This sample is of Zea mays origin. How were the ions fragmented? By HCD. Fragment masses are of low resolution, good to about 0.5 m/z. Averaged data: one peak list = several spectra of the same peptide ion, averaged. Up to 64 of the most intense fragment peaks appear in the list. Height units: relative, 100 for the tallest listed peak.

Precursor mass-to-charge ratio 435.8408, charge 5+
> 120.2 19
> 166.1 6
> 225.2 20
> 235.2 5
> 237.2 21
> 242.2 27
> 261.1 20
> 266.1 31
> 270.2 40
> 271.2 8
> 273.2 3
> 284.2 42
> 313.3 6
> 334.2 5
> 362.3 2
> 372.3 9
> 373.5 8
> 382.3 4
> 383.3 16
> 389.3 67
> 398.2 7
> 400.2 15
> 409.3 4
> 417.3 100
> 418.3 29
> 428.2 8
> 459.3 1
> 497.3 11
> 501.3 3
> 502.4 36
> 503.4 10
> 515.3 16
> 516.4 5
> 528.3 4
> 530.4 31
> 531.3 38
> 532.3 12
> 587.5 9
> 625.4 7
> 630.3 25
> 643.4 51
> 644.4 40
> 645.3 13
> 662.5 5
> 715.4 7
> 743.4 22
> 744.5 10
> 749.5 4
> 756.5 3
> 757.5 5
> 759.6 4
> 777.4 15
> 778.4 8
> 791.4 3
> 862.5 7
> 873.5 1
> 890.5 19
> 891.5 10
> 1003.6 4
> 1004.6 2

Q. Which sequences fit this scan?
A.
- RLFILDYHDVFLPYVHK (high)

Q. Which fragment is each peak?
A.
417.3	b3
389.3	a3
643.4	y5
284.2	y2
270.2	b2
530.4	b4
266.1	y2-H2O or b4++
418.3	b3 isotope
242.2	a2
120.2	Imm-F
383.3	y3
400.2	b3-NH3
587.5	b9++
373.5	y9+++
528.3	y4-H2O
756.5	y6

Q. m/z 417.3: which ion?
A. m/z 417.3: b3, the first 3 residues (RLF), charge 1+.